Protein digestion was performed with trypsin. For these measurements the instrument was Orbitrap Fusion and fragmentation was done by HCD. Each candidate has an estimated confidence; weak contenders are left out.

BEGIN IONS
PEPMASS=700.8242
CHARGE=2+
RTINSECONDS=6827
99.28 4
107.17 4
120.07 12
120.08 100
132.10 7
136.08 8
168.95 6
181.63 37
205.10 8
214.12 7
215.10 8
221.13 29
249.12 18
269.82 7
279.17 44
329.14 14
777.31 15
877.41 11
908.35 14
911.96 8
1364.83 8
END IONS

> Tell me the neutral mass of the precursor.
1399.634 Da, from (m/z − 1.00728) × 2.

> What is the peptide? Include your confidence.
VNDMTSEMITFL (near certain, 99%)

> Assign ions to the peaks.
120.08 (imm(F)), 132.10 (y1), 214.12 (b2), 221.13 (TF-CO internal), 249.12 (TF internal), 279.17 (y2), 329.14 (b3), 777.31 (b7), 908.35 (b8)